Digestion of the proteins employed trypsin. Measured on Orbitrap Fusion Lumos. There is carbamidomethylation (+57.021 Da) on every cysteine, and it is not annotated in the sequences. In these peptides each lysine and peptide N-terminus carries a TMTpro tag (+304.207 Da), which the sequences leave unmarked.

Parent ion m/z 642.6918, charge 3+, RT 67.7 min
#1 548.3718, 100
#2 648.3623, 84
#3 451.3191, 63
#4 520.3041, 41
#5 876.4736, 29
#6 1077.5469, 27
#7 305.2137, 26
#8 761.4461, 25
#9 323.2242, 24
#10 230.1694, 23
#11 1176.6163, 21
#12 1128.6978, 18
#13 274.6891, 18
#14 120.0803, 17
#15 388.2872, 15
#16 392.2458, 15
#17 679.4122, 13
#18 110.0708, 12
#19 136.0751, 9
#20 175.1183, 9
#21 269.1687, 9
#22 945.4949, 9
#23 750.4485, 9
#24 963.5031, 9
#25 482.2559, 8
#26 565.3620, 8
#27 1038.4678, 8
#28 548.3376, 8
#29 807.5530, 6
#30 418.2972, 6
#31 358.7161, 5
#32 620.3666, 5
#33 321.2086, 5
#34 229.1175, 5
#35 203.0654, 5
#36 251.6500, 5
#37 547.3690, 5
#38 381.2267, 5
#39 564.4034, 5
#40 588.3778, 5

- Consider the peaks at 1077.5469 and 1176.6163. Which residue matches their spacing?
  The gap equals 99.0694 and corresponds to valine (V), which has a residue mass of 99.0684.

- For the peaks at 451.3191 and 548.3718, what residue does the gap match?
  The spacing comes out at 97.0527. That corresponds to proline (P), residue mass 97.0528.

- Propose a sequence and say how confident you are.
  SQQLDSNVAMPK (confident, 99%)

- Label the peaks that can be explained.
  203.0654: DS internal; 229.1175: LD internal; 274.6891: y2^2; 305.2137: whole tag; 392.2458: b1; 451.3191: y1; 520.3041: b2; 548.3718: y2; 620.3666: a3; 648.3623: b3; 679.4122: y3; 750.4485: y4; 761.4461: b4; 876.4736: b5; 945.4949: b6-18; 963.5031: b6; 1077.5469: b7; 1176.6163: b8

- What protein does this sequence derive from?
  Gem-associated protein 2 (Gemin2, Q9CQQ4), residues 115 to 126.